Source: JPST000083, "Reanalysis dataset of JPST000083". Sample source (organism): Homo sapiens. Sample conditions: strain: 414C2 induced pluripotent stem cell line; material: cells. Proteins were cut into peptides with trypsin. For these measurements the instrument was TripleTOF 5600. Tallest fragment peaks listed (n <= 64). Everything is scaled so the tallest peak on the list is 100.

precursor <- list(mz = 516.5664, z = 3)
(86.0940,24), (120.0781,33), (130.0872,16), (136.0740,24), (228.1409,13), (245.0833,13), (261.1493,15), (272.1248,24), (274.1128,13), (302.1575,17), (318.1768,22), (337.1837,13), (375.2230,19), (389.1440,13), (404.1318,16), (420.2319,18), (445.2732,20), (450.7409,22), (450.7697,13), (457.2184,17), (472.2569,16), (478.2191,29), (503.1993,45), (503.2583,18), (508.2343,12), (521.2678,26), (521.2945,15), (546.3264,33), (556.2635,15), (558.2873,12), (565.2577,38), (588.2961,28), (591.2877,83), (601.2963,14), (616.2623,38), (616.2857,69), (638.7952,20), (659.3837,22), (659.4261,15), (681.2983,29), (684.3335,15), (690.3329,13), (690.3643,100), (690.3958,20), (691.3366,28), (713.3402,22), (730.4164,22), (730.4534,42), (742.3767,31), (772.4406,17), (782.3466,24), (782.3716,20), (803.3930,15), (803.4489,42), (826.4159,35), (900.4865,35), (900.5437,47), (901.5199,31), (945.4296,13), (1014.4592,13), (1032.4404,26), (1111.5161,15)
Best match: GDVFPSYTC[Carbamidomethyl]TC[Carbamidomethyl]LK
Match confidence: very high
Modifications: carbamidomethylation on C9 and carbamidomethylation on C11
Formula: C67H102N16O22S2
Monoisotopic mass: 1546.6796 Da
Error: -1.4 ppm
Share of listed intensity explained: 21%
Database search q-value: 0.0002
Stretches of unproven order: G1-V3, C11-K13
Marked peaks:
(86.0940,24) imm L/I, (120.0781,33) imm F, (130.0872,16) y1-17, (136.0740,24) imm Y, (228.1409,13) ?, (245.0833,13) ?, (261.1493,15) ?, (272.1248,24) b3, (274.1128,13) ?, (302.1575,17) ?, (318.1768,22) ?, (337.1837,13) ?, (375.2230,19) ?, (389.1440,13) ?, (404.1318,16) ?, (420.2319,18) y3, (445.2732,20) ?, (450.7409,22) ?, (450.7697,13) ?, (457.2184,17) ?, (472.2569,16) ?, (478.2191,29) ?, (503.1993,45) ?, (503.2583,18) y4-18, (508.2343,12) ?, (521.2678,26) y4, (521.2945,15) ?, (546.3264,33) ?, (556.2635,15) ?, (558.2873,12) ?, (565.2577,38) y9(2+), (588.2961,28) ?, (591.2877,83) ?, (601.2963,14) ?, (616.2623,38) ?, (616.2857,69) ?, (638.7952,20) y10(2+), (659.3837,22) ?, (659.4261,15) ?, (681.2983,29) y5, (684.3335,15) ?, (690.3329,13) ?, (690.3643,100) ?, (690.3958,20) ?, (691.3366,28) ?, (713.3402,22) ?, (730.4164,22) ?, (730.4534,42) ?, (742.3767,31) ?, (772.4406,17) ?, (782.3466,24) y6, (782.3716,20) ?, (803.3930,15) ?, (803.4489,42) ?, (826.4159,35) ?, (900.4865,35) ?, (900.5437,47) ?, (901.5199,31) ?, (945.4296,13) y7, (1014.4592,13) ?, (1032.4404,26) y8, (1111.5161,15) ?